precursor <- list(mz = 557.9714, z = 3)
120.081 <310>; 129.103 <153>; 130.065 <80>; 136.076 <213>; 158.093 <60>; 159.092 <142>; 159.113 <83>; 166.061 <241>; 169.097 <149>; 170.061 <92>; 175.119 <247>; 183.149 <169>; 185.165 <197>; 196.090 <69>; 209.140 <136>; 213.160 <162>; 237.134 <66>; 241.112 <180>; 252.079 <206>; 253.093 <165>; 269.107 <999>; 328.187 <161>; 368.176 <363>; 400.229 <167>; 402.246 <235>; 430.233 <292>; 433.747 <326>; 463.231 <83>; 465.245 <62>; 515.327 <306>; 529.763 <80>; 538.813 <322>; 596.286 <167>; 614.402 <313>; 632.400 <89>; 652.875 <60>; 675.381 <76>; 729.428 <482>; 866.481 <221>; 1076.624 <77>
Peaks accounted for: y1 175.119 | y4 402.246 | y5 515.327 | y6 614.402 | y7 729.428 | y8 866.481 | y8++ 433.747 | y10 1076.624 | y10++ 538.813 | y12++ 652.875 | b2 269.107 | b3 368.176 | b5 596.286 | b9++ 529.763 | y1-NH3 158.093 | a2 241.112 | VL-CO internal 185.165 | HV-CO internal 209.140 | VL internal 213.160 | HV internal 237.134 | HD internal 253.093 | VLD internal 328.187 | DPLH internal 463.231 | HVLD internal 465.245 | PLHDVL internal 675.381
Assignment: MHVLDPLHDVLGIGR
ID confidence: almost certain
Mods: none; Elemental formula: C74H122N22O20S; Theoretical neutral mass: 1670.8926 Da; Error: -0.2 ppm; Explained intensity: 69%; Backbone bonds with an ion: 9 of 14; Taxon: Paracoccus denitrificans; Observed mass: 1670.892 Da

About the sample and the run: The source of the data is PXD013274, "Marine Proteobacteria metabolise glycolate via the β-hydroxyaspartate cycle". Species: Paracoccus denitrificans PD1222. Sample details: strain: PD1222; material: cells; time: mid-exponential phase; extract: SDS lysate, tryptic peptides (SP3). Peptides were generated by digestion with trypsin. Measurements were performed with Q Exactive as the instrument.